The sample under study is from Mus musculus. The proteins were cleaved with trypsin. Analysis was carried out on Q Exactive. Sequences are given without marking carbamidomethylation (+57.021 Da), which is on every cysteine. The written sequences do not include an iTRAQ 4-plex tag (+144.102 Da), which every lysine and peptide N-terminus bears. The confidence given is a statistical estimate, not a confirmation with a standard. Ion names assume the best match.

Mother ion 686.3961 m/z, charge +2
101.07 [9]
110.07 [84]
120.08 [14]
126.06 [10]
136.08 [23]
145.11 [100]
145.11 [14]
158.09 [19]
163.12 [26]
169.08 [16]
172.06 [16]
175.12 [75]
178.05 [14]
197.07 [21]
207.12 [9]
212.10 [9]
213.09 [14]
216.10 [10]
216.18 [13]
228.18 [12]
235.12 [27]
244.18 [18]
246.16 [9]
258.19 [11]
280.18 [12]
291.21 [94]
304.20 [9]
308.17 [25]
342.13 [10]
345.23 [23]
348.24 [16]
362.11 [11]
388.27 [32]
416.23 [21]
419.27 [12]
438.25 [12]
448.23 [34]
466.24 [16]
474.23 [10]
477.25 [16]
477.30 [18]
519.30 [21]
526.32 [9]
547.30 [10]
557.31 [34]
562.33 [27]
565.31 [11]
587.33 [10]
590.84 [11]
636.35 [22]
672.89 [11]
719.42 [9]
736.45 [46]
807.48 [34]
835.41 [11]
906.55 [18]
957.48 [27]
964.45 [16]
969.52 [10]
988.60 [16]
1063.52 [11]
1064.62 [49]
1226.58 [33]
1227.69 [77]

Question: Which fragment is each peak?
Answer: imm(H) = 110.07, imm(Y) = 136.08, tag ion = 145.11, y1-NH3 = 158.09, y1 = 175.12, a1 = 280.18, b1 = 308.17, a3 = 438.25, b3-H2O = 448.23, b3 = 466.24, b8-H2O²⁺ = 477.25, b4-H2O = 547.30, int(PHTLI) = 562.33, b4 = 565.31, b5 = 636.35, y6-NH3 = 719.42, y6 = 736.45, y7 = 807.48, y8 = 906.55, y10 = 1064.62

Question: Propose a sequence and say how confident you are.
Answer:
1. YGTVAPHTLIR 99%

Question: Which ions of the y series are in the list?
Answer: y1, y6, y7, y8 and y10.

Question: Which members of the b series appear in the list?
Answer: b1, b3, b4 and b5.

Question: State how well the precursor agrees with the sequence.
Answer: Error in ppm: -1.1 (calculated m/z 686.3969).